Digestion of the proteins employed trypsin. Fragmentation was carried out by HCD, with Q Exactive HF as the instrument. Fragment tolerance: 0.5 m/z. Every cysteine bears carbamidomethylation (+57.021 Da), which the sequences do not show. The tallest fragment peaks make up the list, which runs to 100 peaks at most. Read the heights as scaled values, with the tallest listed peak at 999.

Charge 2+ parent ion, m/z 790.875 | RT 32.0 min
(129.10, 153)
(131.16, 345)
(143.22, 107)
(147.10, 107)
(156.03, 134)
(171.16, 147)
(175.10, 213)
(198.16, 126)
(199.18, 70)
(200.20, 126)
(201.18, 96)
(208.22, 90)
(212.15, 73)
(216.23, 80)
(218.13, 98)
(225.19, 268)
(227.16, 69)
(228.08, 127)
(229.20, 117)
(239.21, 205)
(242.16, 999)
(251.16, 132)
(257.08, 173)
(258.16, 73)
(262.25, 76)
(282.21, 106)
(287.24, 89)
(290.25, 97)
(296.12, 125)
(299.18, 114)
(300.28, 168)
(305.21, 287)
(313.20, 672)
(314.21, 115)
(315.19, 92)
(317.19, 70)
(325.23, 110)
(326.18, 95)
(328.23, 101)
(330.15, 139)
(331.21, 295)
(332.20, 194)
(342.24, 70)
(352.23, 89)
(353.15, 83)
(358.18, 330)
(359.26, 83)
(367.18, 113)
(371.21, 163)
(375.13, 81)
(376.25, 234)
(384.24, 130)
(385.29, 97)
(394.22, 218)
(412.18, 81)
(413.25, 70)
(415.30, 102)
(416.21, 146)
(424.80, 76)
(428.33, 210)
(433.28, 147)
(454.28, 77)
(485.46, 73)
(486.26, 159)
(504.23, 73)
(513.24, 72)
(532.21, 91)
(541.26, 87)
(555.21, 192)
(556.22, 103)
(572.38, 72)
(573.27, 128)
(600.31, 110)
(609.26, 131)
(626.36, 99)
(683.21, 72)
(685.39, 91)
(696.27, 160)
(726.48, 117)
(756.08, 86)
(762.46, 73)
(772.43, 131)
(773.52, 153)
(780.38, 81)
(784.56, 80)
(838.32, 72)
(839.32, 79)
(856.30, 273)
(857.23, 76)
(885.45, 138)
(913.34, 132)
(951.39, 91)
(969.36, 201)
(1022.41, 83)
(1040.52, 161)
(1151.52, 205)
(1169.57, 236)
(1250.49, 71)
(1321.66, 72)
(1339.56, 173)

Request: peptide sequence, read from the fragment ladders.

The precursor appears at m/z 790.875 with charge 2+; its neutral mass is 1579.735 Da.

y ladder, read from the C-terminal end, beginning with water plus a proton (19.018):
y1 156.03: +137.01 = H
y2 257.08: +101.05 = T
y ion 609.26: +352.18 = a gap (residues unknown)
y ion 696.27: +87.01 = S
y ion 856.30: +160.03 = C(+57.02)
y ion 969.36: +113.06 = L/I
y ion 1040.52: +71.16 = A
y ion 1339.56: +299.04 = a gap (could be L/I + W, in either order)
Remaining mass between the last y ion and MH+: 241.18 = a gap (could be K/Q + L/I, in either order)

b-ion series, N-terminus onward, starting at 1.007 (a proton):
b2 242.16: +241.15 = a gap (could be K/Q + L/I, in either order)
b3 313.20: +71.04 = A
b4 412.18: +98.98 = V
b5 541.26: +129.08 = E
b ion 885.45: +344.19 = a gap (residues unknown)

Reading, N- to C-terminus: [241.15 Da]AVEALCS[352.18 Da]TH (unresolved stretches are given as masses). Each L may be isoleucine.

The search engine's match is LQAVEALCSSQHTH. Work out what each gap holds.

- LQ: calculated 241.143, observed 241.15
- SQH: calculated 352.150, observed 352.18
Calculated mass 1579.741 Da; observed 1579.735 Da.

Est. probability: 99%
Fragment ions:
156.03 y1
225.19 b2-NH3
242.16 b2
257.08 y2
296.12 b3-NH3
313.20 b3
384.24 a4
394.22 y3 or b4-H2O
412.18 b4
485.46 y8^2
504.23 y4-H2O
513.24 a5
541.26 b5
609.26 y5
696.27 y6
838.32 y7-H2O
839.32 y7-NH3
856.30 y7
857.23 y7 M+1
885.45 b8
951.39 y8-H2O
969.36 y8
1022.41 y9-H2O
1040.52 y9
1151.52 y10-H2O
1169.57 y10 or b11-H2O
1250.49 y11-H2O
1321.66 y12-H2O
1339.56 y12